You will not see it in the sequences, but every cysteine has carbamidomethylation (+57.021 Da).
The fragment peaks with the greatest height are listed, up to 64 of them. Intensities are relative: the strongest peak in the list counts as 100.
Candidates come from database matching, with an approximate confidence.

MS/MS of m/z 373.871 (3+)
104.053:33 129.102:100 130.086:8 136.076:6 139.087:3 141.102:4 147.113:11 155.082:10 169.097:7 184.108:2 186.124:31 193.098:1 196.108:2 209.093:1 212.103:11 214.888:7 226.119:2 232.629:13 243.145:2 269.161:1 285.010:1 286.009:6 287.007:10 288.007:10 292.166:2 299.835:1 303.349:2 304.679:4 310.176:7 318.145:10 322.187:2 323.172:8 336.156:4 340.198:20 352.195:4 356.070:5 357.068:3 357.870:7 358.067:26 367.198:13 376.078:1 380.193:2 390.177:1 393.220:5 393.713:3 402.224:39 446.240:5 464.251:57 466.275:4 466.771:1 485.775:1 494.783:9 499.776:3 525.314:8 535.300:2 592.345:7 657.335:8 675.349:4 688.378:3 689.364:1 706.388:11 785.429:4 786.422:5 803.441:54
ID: MGKPNKPGYK
Est. probability: 99%
Modifications: none | Chemical formula: C50H82N14O13S | Monoisotopic mass: 1118.5906 Da | Bond coverage: 9 of 9 | Precursor neutral mass: 1118.591 Da | Order not shown by the fragments: none
Explained peaks: 104.053 imm. M; 129.102 y(1)-H2O; 130.086 y(1)-NH3; 136.076 imm. Y; 147.113 y(1); 155.082 PG internal; 184.108 PN-CO internal; 186.124 GK internal; 212.103 PN internal; 232.629 y(4)++; 243.145 NK internal; 292.166 y(2)-H2O; 310.176 y(2); 318.145 PGY internal; 340.198 KPN internal; 367.198 y(3); 393.713 y(7)-NH3++; 402.224 y(7)++; 446.240 y(4)-H2O; 464.251 y(4); 466.275 y(8)++; 494.783 y(9)++; 592.345 y(5); 657.335 PNKPGY internal; 689.364 y(6)-NH3; 706.388 y(6); 786.422 y(7)-NH3; 803.441 y(7)

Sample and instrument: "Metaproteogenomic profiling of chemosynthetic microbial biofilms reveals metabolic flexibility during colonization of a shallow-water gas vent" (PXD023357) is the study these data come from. Conditions of this sample: organism: microbial mat metagenome (Epsilon- and Gammaproteobacteria); material: filamentous microbial biofilm; setting: shallow-water marine gas vent, about 3 m depth; extract: total protein, Laemmli buffer and urea, in-gel trypsin digest; method: label-free nanoLC-MS/MS, C18, Q Exactive HF, data-dependent acquisition. The enzyme used for digestion was trypsin.